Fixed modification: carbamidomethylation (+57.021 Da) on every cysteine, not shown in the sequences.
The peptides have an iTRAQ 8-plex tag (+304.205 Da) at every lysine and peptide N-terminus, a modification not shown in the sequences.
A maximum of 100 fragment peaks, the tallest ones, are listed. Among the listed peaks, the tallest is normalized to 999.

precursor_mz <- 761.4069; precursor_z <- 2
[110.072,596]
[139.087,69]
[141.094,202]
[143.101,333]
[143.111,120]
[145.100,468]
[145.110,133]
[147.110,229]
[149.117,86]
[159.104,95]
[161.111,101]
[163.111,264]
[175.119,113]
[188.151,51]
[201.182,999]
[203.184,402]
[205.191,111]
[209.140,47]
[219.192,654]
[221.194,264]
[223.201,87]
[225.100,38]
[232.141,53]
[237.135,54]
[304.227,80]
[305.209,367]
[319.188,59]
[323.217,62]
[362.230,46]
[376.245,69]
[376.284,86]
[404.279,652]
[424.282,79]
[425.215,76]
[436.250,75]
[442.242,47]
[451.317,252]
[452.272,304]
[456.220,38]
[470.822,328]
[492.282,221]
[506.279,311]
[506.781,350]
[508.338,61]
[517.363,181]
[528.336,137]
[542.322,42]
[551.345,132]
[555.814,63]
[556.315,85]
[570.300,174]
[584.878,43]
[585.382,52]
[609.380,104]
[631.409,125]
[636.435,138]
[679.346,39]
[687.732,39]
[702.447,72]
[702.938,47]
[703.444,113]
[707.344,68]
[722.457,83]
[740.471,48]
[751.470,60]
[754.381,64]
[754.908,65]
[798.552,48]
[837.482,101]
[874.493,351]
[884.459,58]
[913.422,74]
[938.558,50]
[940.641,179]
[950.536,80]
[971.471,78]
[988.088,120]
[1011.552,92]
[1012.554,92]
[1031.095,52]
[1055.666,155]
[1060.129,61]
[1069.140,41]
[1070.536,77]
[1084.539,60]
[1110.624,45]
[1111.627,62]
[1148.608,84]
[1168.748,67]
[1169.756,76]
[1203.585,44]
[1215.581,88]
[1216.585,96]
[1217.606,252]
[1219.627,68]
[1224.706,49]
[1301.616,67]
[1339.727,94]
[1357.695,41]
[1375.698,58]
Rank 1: FVCSDTGK
Confidence: 0.90
Alternatives: none
Formula: C52[13C]14H108N16[15N]2O20S; Theoretical neutral mass: 1520.8118 Da; Mass error: -8.3 ppm; Explained intensity: 11%; Measured neutral mass: 1520.799 Da; Order taken from the database: C3-D5
Interpreted peaks: 305.21 [whole tag] | 452.27 [b1] | 451.32 [y1] | 551.35 [b2] | 609.38 [y3] | 424.28 [a1] | 971.47 [y6] | 1070.54 [y7] | 913.42 [b5] | 508.34 [y2]

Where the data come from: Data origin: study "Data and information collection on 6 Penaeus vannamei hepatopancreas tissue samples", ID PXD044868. Taxon: Penaeus vannamei. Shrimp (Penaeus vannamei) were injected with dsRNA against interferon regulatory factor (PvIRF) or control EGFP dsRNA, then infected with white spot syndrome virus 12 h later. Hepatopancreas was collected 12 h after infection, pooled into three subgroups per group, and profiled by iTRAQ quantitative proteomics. Sample conditions: material: hepatopancreas; treatment: white spot syndrome virus infection; time: 12 h post infection. The proteins had been digested by trypsin. The spectra were recorded on Q Exactive HF.